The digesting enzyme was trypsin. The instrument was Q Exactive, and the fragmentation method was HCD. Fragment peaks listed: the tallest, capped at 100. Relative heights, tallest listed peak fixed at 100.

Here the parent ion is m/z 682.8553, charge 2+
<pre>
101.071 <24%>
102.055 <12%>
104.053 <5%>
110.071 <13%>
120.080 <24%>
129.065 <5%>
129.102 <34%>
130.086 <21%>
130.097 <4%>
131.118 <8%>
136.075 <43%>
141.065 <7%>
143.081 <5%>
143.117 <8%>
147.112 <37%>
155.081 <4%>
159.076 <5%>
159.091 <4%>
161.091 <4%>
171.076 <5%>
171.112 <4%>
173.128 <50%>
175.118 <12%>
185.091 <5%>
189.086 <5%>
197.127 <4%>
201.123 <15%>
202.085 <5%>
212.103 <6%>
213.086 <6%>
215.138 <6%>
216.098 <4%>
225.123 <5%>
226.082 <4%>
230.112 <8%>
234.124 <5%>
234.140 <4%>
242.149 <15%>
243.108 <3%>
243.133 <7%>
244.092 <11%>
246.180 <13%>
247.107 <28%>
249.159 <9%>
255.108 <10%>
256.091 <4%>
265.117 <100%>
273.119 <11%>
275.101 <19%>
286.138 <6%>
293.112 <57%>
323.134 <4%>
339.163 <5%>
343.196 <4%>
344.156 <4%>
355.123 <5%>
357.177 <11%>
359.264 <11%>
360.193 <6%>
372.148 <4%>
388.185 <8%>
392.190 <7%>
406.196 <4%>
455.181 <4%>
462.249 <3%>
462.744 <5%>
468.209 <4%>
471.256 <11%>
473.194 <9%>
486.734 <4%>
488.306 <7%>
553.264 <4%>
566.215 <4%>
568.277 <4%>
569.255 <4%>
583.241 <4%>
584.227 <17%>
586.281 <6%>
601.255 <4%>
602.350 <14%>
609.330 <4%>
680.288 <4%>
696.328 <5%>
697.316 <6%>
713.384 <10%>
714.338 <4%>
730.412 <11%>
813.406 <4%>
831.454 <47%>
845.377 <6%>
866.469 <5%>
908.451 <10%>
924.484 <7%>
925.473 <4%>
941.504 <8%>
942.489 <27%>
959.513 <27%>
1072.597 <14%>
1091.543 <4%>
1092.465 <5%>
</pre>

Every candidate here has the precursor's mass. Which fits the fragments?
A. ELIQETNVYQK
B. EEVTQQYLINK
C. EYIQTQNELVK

Option C, EYIQTQNELVK.

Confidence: 0.99
Identified fragments: y1 = 147.112, y2 = 246.180, y3 = 359.264, y4 = 488.306, y5 = 602.350, y6 = 730.412, y7 = 831.454, y8 = 959.513, y9 = 1072.597, b2 = 293.112, b3 = 406.196, y1-H2O = 129.102, y1-NH3 = 130.086, y6-NH3 = 713.384, y8-H2O = 941.504, y8-NH3 = 942.489, y8-H2O++ = 471.256, y10-H2O++ = 609.330, b2-H2O = 275.101, b3-H2O = 388.185, a1 = 102.055, a2 = 265.117, QT-H2O internal = 212.103, EL-CO internal = 215.138, NE-CO internal = 216.098, EL-H2O internal = 225.123, NE-H2O internal = 226.082, QT internal = 230.112, IQ internal = 242.149, QN internal = 243.108, EL internal = 243.133, NE internal = 244.092, NEL-H2O internal = 339.163, IQT internal = 343.196, TQN internal = 344.156, NEL internal = 357.177, QNE internal = 372.148, TQNE internal = 473.194, Imm-Q = 101.071, Imm-Y = 136.075